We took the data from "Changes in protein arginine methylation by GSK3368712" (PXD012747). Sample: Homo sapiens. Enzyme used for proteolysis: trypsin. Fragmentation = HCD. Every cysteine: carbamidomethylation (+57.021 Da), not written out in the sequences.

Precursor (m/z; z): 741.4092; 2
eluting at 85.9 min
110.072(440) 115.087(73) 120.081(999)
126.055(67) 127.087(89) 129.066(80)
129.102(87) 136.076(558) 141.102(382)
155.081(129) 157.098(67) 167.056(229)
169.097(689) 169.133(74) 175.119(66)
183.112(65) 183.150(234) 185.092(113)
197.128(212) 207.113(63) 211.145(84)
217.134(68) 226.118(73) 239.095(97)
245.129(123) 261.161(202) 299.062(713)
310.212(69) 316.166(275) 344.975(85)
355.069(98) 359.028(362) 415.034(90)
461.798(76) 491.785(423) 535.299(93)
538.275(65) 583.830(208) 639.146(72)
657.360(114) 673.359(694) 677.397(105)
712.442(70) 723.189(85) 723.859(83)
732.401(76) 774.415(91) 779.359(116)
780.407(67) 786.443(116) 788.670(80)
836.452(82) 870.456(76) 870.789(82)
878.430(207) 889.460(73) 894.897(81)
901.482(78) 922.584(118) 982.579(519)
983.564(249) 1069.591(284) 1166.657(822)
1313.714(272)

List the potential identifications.
APFPSPVLPSNLSR (prob. 0.99)

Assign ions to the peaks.
120.081 is Imm-F, 141.102 is a2, 157.098 is internal PS-CO, 169.097 is b2, 169.133 is internal PV-CO, 175.119 is y1, 183.150 is internal LP-CO, 185.092 is internal PS, 197.128 is internal PV, 211.145 is internal LP, 245.129 is y2-NH3, 310.212 is internal PVL, 316.166 is b3, 491.785 is y9++, 535.299 is y10++, 583.830 is y11++, 657.360 is y12++, 673.359 is y6, 732.401 is prec-H2O++, 786.443 is y7, 982.579 is y9, 1069.591 is y10, 1166.657 is y11, 1313.714 is y12

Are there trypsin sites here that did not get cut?
None present.

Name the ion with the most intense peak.
At m/z 120.081: Imm-F, corresponding to the immonium ion of phenylalanine.